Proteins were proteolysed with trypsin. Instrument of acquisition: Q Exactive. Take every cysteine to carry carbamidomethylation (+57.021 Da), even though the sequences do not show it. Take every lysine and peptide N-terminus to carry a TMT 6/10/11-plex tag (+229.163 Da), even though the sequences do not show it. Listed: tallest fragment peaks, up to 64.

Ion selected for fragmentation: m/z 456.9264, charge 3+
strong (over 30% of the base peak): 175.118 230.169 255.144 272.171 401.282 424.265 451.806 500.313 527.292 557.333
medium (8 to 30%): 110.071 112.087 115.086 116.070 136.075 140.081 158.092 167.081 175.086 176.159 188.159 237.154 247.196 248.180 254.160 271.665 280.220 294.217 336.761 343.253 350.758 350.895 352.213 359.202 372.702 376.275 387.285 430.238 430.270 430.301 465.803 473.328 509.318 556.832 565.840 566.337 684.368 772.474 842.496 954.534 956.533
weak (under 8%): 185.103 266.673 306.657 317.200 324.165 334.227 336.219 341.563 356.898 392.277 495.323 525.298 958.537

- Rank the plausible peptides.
  KITES(ph)PR
Assignment confidence: 0.98

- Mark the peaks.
  immonium R-NH3	112.087
y1-NH3	158.092
y1	175.118
whole tag	230.169
y2-H2O	254.160
y2-NH3	255.144
y2	272.171
b1++	294.217
b2++	350.758
b3-H2O++	392.277
b3++	401.282
prec-H3PO4+++	424.265
b4++	465.803
b5-H3PO4++	500.313
y6-H3PO4	684.368

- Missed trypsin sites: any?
  Count: 1. Location: after K1.

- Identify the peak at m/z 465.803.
  The annotation at m/z 465.803 is b4++, which stands for the first 4 residues (KITE), charge 2+.

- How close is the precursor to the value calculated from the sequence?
  The calculated m/z equals 456.9266; accordingly, the error equals -0.4 ppm.

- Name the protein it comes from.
  TP53-binding protein 1 (TP53BP1, Q12888), residues 1652 to 1658.